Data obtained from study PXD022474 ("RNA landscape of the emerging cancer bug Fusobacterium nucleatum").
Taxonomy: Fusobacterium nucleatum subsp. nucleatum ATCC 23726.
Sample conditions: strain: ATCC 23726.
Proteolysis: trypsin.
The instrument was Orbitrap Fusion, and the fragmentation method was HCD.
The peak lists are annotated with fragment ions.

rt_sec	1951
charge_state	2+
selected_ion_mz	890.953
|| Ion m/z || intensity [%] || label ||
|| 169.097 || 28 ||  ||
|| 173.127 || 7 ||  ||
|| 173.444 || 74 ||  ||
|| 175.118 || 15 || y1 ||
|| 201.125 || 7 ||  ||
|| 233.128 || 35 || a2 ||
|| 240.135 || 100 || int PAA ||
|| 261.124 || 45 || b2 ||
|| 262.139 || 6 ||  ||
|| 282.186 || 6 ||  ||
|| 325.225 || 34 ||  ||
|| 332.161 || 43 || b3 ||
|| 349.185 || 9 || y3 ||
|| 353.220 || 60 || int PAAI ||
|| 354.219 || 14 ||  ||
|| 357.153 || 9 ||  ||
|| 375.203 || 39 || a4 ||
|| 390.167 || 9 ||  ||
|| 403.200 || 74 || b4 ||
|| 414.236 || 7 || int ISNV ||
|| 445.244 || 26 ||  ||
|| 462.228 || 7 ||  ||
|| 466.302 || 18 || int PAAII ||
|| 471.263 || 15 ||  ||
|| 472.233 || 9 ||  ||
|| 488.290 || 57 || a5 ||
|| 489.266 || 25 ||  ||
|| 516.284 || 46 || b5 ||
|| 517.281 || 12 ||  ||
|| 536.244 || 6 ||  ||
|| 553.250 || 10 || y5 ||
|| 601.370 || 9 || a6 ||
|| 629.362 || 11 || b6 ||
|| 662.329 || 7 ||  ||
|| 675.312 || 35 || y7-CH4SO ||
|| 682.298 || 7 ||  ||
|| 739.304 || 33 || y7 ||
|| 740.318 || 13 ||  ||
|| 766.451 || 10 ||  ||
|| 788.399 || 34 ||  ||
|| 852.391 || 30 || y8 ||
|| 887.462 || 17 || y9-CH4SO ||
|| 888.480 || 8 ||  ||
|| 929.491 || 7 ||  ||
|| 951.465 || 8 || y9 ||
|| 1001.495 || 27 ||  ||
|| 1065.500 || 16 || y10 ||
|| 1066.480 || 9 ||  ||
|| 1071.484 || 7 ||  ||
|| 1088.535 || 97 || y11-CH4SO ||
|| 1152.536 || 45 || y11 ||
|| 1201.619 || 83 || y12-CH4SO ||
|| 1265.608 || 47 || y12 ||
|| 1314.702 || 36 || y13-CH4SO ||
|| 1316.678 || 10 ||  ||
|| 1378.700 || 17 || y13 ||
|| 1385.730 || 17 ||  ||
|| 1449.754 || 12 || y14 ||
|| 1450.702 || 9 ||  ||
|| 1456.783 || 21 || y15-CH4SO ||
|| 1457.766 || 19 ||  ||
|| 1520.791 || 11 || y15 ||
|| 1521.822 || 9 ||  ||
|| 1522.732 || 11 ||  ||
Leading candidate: YPAAIISNVLGEGM(ox)SSR 99%
Formula: C76H125N21O26S | Bonds covered: 12 of 16 | Source protein: Peptidase M16 inactive domain protein (HMPREF0397_0164, D5RAC9) | Protein's organism: Fusobacterium nucleatum | Measured neutral mass: 1779.891 Da